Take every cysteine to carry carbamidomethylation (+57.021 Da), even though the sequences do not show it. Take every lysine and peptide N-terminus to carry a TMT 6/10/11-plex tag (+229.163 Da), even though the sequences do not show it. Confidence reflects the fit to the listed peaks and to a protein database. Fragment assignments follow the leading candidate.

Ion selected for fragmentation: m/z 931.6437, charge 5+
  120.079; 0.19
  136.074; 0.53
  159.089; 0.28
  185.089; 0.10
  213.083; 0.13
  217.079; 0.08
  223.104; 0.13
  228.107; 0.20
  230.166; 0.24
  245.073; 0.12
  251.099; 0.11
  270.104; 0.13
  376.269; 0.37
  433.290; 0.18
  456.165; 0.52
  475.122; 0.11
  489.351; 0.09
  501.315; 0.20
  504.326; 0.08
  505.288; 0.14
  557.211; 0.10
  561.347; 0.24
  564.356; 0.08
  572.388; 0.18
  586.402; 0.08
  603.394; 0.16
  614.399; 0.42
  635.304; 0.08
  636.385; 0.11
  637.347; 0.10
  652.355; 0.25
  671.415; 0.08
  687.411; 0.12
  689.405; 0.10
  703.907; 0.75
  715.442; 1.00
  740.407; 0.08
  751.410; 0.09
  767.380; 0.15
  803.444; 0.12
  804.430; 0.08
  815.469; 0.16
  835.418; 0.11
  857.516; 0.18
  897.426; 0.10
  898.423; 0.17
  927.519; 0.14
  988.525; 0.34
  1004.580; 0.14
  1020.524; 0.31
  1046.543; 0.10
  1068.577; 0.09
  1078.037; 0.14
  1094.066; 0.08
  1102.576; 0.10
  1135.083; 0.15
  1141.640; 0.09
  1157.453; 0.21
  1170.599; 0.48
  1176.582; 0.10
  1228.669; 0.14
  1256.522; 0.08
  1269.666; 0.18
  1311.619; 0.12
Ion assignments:
- F immonium, 120.079
- Y immonium, 136.074
- intact tag, 230.166
- PDG internal, 270.104
- y1, 376.269
- PDGAD internal, 456.165
- DEDD internal, 475.122
- y2, 489.351
- b3, 501.315
- y3-CH4SO, 572.388
- a4, 586.402
- b4, 614.399
- PSLAEH internal, 635.304
- y3, 636.385
- y4-CH4SO, 687.411
- b5, 715.442
- y4, 751.410
- y6-CH4SO, 857.516
- b7, 927.519
- y16-CH4SO²⁺, 988.525
- y7-CH4SO, 1004.580
- y16²⁺, 1020.524
- y7, 1068.577
- y17²⁺, 1078.037
- y8-CH4SO, 1141.640
- b10, 1170.599
- y9-CH4SO, 1228.669
- b11, 1269.666
Assignment: LGTITPDGADVYSYDEDDMVLDPSLAEHLSHFGIDM[Oxidation]LK (0.90)
Modifications: oxidation on M36; Formula: C200[13C]8H319N45[15N]2O69S2; Error: -15.6 ppm; Intensity explained: 56%; Cleavages seen: 13 of 37; Protein's organism: Mus musculus; Observed mass: 4653.182 Da; Residues the ladder does not order: L1-T3, P6-D7, G8-D10, Y12-L21, P23-H31, F32-I34

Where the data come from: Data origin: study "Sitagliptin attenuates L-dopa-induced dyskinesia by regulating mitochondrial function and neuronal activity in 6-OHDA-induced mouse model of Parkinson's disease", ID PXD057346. Organism: Mus musculus. Sample conditions: run type: fraction series; material: striatum; mixed conditions: vehicle + L-dopa and sitagliptin + L-dopa; fraction: fraction 03. The enzyme used for digestion was trypsin. Spectra from Orbitrap Exploris 240, fragmentation method HCD.